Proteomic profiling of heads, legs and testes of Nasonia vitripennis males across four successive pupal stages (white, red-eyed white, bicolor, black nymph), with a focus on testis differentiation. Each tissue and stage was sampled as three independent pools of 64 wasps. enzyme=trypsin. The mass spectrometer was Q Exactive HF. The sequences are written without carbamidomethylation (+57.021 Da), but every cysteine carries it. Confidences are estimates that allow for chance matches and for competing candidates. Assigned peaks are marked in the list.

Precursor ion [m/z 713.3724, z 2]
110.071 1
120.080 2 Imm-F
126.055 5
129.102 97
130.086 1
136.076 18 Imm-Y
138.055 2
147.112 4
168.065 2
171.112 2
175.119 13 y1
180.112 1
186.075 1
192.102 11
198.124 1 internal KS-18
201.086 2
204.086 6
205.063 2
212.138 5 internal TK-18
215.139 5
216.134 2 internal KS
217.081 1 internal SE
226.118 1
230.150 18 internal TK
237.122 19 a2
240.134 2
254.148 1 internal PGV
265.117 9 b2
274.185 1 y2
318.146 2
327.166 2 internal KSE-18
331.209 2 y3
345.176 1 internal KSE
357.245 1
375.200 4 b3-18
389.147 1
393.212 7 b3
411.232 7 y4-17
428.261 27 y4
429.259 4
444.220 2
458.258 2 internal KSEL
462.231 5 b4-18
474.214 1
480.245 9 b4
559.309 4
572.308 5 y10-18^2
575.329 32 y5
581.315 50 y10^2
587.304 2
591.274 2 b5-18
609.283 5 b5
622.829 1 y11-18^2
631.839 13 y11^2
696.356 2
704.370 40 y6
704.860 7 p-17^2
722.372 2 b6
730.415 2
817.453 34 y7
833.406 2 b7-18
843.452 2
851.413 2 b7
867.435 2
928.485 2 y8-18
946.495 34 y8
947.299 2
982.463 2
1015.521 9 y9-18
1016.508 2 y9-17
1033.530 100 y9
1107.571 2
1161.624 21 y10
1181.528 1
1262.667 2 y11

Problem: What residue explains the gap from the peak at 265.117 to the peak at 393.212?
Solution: Gap: 128.095 | Match: lysine (K) | Residue mass: 128.095

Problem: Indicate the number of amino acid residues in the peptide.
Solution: The peptide is 12 residues long.

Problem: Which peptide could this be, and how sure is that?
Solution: YTKSELEFPGVR
Est. probability: 0.99
Not ruled out: none

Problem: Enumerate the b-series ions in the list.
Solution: b2, b3, b4, b5, b6 and b7.